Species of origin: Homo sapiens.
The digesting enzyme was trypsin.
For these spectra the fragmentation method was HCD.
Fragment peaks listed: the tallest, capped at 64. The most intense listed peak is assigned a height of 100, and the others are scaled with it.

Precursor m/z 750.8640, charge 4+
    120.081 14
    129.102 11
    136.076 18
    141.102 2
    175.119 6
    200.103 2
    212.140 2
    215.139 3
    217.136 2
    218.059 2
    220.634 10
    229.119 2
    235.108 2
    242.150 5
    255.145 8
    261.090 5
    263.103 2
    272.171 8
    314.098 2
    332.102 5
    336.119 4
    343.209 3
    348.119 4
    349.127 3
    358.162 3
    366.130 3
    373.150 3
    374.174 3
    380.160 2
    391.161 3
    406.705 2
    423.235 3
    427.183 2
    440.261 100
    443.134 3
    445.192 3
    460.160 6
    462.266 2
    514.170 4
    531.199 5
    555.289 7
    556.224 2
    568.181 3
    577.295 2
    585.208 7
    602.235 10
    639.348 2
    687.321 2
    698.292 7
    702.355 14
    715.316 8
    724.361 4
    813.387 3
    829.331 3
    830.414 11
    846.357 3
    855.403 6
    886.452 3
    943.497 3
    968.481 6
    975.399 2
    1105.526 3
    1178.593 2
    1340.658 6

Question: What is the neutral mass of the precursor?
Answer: The expression (m/z − 1.00728) × 4 evaluates to 2999.427 Da.

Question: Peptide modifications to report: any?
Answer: Yes. On the peptide: carbamidomethylation on C1.

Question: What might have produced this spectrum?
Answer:
  C(cam)GNQAAIMELDDTLKYSFLQFDPAPR 99%

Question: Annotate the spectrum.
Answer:
| m/z | ion |
|---|---|
| 120.081 | Imm-F |
| 136.076 | Imm-Y |
| 175.119 | y1 |
| 200.103 | internal QA |
| 215.139 | internal TL |
| 218.059 | b2 |
| 220.634 | y4^2+ |
| 229.119 | internal LD |
| 235.108 | internal SF |
| 242.150 | internal LQ |
| 255.145 | y2-NH3 |
| 261.090 | internal ME |
| 263.103 | internal FD |
| 272.171 | y2 |
| 332.102 | b3 |
| 343.209 | y3 |
| 358.162 | internal ELD |
| 374.174 | internal IME |
| 391.161 | internal QFD |
| 406.705 | y7-H2O^2+ |
| 423.235 | y4-NH3 |
| 440.261 | y4 |
| 443.134 | b4-NH3 |
| 445.192 | internal LDDT |
| 460.160 | b4 |
| 514.170 | b5-NH3 |
| 531.199 | b5 |
| 555.289 | y5 |
| 585.208 | b6-NH3 |
| 602.235 | b6 |
| 687.321 | a7 |
| 698.292 | b7-NH3 |
| 702.355 | y6 |
| 715.316 | b7 |
| 813.387 | y7-NH3 |
| 829.331 | b8-NH3 |
| 830.414 | y7 |
| 846.357 | b8 |
| 943.497 | y8 |
| 975.399 | b9 |
| 1340.658 | y11 |